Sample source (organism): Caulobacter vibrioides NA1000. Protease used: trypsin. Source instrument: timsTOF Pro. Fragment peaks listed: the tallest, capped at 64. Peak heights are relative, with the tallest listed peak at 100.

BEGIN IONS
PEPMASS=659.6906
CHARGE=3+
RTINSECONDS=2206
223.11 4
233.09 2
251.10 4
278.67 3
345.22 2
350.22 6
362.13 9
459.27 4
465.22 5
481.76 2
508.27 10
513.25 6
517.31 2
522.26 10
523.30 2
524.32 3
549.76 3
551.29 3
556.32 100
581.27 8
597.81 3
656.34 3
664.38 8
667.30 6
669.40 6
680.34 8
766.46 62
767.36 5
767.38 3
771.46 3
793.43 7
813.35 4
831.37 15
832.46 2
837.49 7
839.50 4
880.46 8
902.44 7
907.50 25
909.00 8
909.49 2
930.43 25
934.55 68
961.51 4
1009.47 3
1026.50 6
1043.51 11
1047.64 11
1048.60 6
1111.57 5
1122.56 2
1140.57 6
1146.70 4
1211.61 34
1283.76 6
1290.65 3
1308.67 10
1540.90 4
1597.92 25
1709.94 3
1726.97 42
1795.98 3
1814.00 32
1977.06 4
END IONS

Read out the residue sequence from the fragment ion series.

Given a precursor m/z of 659.6906 and a charge of 3+, the neutral mass equals 1976.050 Da.

y series, C-terminal residue first, counted from water plus a proton (19.018):
y? 345.22: +326.20 = a gap (residues unknown)
y? 459.27: +114.05 = N
y? 556.32: +97.05 = P
y? 669.40: +113.08 = L/I
y? 766.46: +97.06 = P
y? 837.49: +71.03 = A
y? 934.55: +97.06 = P
y? 1047.64: +113.09 = L/I
y? 1146.70: +99.06 = V
y? 1283.76: +137.06 = H
y? 1540.90: +257.14 = a gap, perhaps E + K, or R + T
y? 1597.92: +57.02 = G
y? 1726.97: +129.05 = E
y? 1814.00: +87.03 = S
Interval from the last y ion to the full peptide (MH+): 163.06 = Y

b ladder, read from the N-terminal end, beginning with a proton (1.007):
b2 251.10: +250.09 = a gap, perhaps S + Y
b? 831.37: +580.27 = a gap (residues unknown)
b? 930.43: +99.06 = V
b? 1043.51: +113.08 = L/I
b? 1140.57: +97.06 = P
b? 1211.61: +71.04 = A
b? 1308.67: +97.06 = P

What the steps support is YSEG[257.14 Da]HVLPAPLPN[326.20 Da]; they leave the rest open. Any L could be I.

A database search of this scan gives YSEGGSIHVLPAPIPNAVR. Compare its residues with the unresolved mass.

- GSI: calculated 257.138, observed 257.14
- AVR: calculated 326.207, observed 326.20
Peptide mass: 1976.048 Da (calculated).

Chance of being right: 99%
Interpreted peaks: [(223.11, "a(2)"), (233.09, "b(2)-H2O"), (251.10, "b(2)"), (278.67, "y(5) 2+"), (345.22, "y(3)"), (350.22, "int. IHV"), (362.13, "b(3)-H2O"), (459.27, "y(4)"), (513.25, "b(10)-H2O 2+"), (522.26, "b(10) 2+"), (524.32, "y(10) 2+"), (556.32, "y(5)"), (669.40, "y(6)"), (766.46, "y(7)"), (813.35, "b(8)-H2O"), (831.37, "b(8)"), (837.49, "y(8)"), (902.44, "a(9)"), (907.50, "y(18) 2+"), (930.43, "b(9)"), (934.55, "y(9)"), (1043.51, "b(10)"), (1047.64, "y(10)"), (1122.56, "b(11)-H2O"), (1140.57, "b(11)"), (1146.70, "y(11)"), (1211.61, "b(12)"), (1283.76, "y(12)"), (1290.65, "b(13)-H2O"), (1308.67, "b(13)"), (1540.90, "y(15)"), (1597.92, "y(16)"), (1709.94, "y(17)-NH3"), (1726.97, "y(17)"), (1795.98, "y(18)-H2O"), (1814.00, "y(18)"), (1977.06, "prec")]